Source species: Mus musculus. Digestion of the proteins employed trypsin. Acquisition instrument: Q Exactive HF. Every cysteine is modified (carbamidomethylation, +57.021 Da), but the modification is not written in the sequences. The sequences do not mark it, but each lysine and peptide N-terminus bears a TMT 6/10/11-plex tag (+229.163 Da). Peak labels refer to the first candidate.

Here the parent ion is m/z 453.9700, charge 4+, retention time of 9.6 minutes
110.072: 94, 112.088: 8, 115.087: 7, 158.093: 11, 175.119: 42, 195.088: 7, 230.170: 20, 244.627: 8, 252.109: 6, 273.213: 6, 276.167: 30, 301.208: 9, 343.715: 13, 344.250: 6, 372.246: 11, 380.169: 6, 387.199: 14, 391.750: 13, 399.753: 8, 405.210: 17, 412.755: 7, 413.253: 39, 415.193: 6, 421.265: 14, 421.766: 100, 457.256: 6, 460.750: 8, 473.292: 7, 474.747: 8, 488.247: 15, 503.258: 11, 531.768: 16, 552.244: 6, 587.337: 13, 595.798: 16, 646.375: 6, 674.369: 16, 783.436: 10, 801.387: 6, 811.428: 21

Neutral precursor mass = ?
Computed: 1811.851 Da. Method: (m/z − 1.00728) × 4.

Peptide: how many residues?
A total of 16 residues.

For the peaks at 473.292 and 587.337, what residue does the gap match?
The residue mass of asparagine (N) is 114.043, which matches the gap of 114.045.

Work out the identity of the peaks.
y1 = 175.12 | y2 = 276.17 | y3 = 405.21 | y4 = 552.24 | b1 = 301.21 | b2 = 372.25 | b3 = 473.29 | b4 = 587.34 | b5 = 674.37 | b6 = 811.43 | b7^2 = 474.75 | b8^2 = 503.26 | b9^2 = 531.77 | b11^2 = 595.80 | y1-NH3 = 158.09 | y3-H2O = 387.20 | y4-CH4SO = 488.25 | y9-CH4SO = 801.39 | a1 = 273.21 | a2 = 344.25 | a5 = 646.38 | a6 = 783.44 | int. HG = 195.09 | int. HGG = 252.11 | imm. H = 110.07 | imm. R-NH3 = 112.09 | tag ion = 230.17

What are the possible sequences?
AATNSHHGGAGAM(+15.99)ETR 90%

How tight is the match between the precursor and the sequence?
The error is -1.5 ppm relative to the theoretical m/z of 453.9707.

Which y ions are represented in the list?
y1, y2, y3 and y4.

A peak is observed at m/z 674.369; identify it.
The ion observed at m/z 674.369 is b5. It represents the first 5 residues (AATNS), charge 1+.